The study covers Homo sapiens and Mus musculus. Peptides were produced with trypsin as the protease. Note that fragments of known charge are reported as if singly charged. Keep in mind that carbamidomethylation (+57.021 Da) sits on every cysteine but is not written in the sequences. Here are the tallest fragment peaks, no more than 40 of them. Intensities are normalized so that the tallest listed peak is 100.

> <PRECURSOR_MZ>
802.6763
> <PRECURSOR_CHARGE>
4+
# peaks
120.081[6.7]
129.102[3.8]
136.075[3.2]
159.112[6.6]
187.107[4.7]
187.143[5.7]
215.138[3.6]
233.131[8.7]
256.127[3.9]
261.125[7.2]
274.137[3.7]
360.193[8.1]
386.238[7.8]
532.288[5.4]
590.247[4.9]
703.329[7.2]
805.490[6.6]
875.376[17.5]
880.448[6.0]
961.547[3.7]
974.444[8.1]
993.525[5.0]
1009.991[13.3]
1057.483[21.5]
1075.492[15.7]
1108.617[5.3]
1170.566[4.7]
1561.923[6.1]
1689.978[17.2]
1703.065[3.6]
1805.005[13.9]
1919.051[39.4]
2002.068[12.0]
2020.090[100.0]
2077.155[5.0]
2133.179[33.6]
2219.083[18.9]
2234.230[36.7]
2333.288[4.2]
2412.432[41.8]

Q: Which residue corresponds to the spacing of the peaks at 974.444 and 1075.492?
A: That is a gap of 101.048, so it matches threonine (T) (residue mass 101.048).

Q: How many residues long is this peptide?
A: It contains 30 residues.

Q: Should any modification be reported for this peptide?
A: Modified: yes (oxidation on M1).

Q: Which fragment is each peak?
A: y1-H2O 129.102 | TI-CO internal 187.143 | TI internal 215.138 | a2 233.131 | b2 261.125 | b3 360.193 | y4 386.238 | b5 590.247 | b6 703.329 | b8 875.376 | y8 880.448 | b9 974.444 | y9 993.525 | b10-H2O 1057.483 | b10 1075.492 | y21-H2O++ 1108.617 | b11-H2O 1170.566 | y14 1561.923 | y16 1689.978 | y17 1805.005 | y18 1919.051 | y19-H2O 2002.068 | y19 2020.090 | y20 2133.179 | y21 2234.230 | y22 2333.288

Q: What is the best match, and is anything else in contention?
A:
1. M(+15.99)LVDDIGDVTITNDGATILKLLEVEHPAAK	99%

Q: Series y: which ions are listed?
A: y4, y8, y9, y14, y16, y17, y18, y19, y20, y21 and y22.

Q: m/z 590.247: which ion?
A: The ion b5 accounts for m/z 590.247: the first 5 residues (MLVDD), charge 1+.

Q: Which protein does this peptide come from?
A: T-complex protein 1 subunit alpha (TCP1, P17987, Homo sapiens), residues 44 to 73; it is shared, with other genes numbering 1.